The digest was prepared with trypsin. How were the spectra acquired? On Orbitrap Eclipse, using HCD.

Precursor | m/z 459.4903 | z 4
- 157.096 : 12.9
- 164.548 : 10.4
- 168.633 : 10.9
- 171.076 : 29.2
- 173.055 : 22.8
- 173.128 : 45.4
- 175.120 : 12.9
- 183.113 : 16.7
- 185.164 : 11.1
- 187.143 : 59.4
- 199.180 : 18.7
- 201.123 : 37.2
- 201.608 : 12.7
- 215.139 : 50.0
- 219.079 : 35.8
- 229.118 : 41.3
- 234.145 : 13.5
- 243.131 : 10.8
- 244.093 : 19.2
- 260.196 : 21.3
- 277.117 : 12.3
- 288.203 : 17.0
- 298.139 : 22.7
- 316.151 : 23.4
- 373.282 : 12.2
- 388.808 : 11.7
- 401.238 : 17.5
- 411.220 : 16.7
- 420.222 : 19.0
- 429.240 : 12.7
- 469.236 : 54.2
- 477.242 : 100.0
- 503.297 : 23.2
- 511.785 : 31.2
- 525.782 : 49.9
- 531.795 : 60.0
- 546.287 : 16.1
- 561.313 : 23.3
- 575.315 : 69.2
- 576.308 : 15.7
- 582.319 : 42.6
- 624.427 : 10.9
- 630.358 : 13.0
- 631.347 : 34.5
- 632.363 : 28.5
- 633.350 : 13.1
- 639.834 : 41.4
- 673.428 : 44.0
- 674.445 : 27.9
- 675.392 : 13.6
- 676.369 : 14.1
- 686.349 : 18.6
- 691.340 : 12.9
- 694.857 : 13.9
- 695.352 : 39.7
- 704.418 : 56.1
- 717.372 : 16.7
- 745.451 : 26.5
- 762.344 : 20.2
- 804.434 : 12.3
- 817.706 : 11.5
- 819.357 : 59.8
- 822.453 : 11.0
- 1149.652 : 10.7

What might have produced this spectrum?
LDSLQDTGMNHHLLLK
Certainty: almost certain

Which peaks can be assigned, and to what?
187.143 → y3(2+)
201.123 → a2
229.118 → b2
260.196 → y2
298.139 → b3-18
316.151 → b3
373.282 → y3
401.238 → a4
411.220 → b4-18
429.240 → b4
503.297 → y8(2+)
531.795 → y9(2+)
582.319 → y10(2+)
639.834 → y11(2+)
694.857 → y12-18(2+)
695.352 → y12-17(2+)

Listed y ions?
y2, y3, y8, y9, y10 and y11.

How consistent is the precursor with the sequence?
The deviation from the calculated m/z of 459.4925 is -4.7 ppm.

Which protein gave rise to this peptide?
Nucleobindin-2-like protein (H671_3g8966, A0A061IH04), residues 135 to 150; the same sequence is also encoded elsewhere (other genes: 3).